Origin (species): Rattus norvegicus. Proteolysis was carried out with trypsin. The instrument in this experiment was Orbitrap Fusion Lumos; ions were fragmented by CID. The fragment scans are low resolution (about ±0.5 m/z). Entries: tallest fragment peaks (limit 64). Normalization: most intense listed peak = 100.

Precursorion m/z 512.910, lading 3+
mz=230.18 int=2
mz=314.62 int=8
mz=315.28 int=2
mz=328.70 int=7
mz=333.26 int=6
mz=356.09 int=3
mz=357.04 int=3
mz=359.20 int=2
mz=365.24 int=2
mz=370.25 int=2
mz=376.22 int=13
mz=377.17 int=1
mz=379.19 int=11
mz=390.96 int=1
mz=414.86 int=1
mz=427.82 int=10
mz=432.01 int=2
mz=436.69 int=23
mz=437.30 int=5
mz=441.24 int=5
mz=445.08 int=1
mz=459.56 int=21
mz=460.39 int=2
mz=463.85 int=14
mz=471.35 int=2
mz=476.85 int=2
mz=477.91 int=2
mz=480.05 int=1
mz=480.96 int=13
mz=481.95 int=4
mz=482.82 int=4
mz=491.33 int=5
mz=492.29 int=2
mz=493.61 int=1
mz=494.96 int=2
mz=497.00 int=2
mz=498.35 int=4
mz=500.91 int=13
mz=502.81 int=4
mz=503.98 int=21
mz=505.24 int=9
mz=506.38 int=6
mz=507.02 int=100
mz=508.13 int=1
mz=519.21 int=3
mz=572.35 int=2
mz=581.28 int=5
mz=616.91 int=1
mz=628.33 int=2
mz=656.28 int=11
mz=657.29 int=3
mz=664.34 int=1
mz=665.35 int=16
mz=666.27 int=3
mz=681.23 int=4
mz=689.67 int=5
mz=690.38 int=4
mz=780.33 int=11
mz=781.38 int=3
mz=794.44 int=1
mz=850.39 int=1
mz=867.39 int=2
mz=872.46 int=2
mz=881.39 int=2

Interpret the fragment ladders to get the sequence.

With a charge of 3+, the precursor at m/z 512.910 amounts to 1535.708 Da as a neutral molecule.

y series (read from the C-terminus; start 19.018, water plus a proton):
y1 376.22: +357.20 = K(+229.16)
y2 505.24: +129.02 = E
y3 665.35: +160.11 = C(+57.02)
y4 780.33: +114.98 = D
y5 881.39: +101.06 = T
Final y -> MH+: 655.33 = an unresolved gap

Starting from a proton (1.007), the b series reads from the N-terminus:
b2 519.21: +518.20 = a mass that would fit C(+57.02) + E, after taking off the terminal +229.16
b3 656.28: +137.07 = H

From these steps alone: [518.20]HTDC(+57.02)EK(+229.16).

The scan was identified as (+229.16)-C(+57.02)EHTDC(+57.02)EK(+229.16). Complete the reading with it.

(+229.16)-C(+57.02)E accounts for the 518.20 gap (calc. 518.236).
Peptide mass: 1535.711 Da (calculated).

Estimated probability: 99%
Fragment matches: p-H2O+++ = 507.02 | b5++ = 436.69 | y3 = 665.35 | y6-H2O++ = 500.91 | y1 = 376.22 | b4++ = 379.19 | b3 = 656.28 | y4 = 780.33 | b5-H2O++ = 427.82 | y2 = 505.24 | b3++ = 328.70 | y3++ = 333.26 | y5++ = 441.24 | b7++ = 581.28 | y3 isotope = 666.27 | y4 isotope = 781.38 | b2 = 519.21 | b3 isotope = 657.29 | y5 = 881.39 | y1 isotope = 377.17